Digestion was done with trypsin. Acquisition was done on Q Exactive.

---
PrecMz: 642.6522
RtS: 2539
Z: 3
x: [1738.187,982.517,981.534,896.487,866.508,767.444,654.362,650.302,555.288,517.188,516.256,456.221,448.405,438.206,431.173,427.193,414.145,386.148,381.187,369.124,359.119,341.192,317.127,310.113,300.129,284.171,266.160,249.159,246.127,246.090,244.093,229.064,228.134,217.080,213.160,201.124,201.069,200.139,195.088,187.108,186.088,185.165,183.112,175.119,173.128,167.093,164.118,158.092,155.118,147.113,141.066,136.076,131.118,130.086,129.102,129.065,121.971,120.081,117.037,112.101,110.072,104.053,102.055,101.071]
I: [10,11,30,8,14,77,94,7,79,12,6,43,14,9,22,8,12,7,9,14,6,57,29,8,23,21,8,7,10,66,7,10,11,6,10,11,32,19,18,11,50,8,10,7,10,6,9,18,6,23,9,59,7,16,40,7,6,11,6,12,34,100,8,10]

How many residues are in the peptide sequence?
Residue count: 19.

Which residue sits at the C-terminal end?
Lysine, written K.

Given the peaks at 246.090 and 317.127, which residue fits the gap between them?
Measured gap 71.037 versus residue mass 71.037: a match to alanine (A).

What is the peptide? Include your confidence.
MNANIGTDGADVLVVN[+0.9840]GHK
Estimated confidence: firm, 99%

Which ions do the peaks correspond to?
101.071: GA-CO internal
104.053: imm M
110.072: imm H
129.065: GA internal
129.102: y1-H2O
130.086: y1-NH3
147.113: y1
158.092: NA-CO internal
167.093: GH-CO internal
185.165: VL-CO internal
186.088: NA internal
195.088: GH internal
200.139: NI-CO internal
213.160: VL internal
217.080: TD internal
228.134: NI internal
229.064: b2-NH3
244.093: DGA internal
246.090: b2
266.160: y2-H2O
284.171: y2
300.129: NAN internal
310.113: N[+0.9840]GH internal
317.127: b3
341.192: y3
359.119: DGAD internal
414.145: b4-NH3
431.173: b4
438.206: y4-H2O
456.221: y4
555.288: y5
654.362: y6
767.444: y7
866.508: y8
981.534: y9

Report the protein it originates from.
Glyceraldehyde-3-phosphate dehydrogenase (gap, S5ZNU1, Treponema pedis), residues 78 to 96.

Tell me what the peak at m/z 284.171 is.
Identity of m/z 284.171: y2 - the last 2 residues (HK), charge 1+.

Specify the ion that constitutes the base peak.
The annotation at m/z 104.053 is imm M, which stands for the immonium ion of methionine.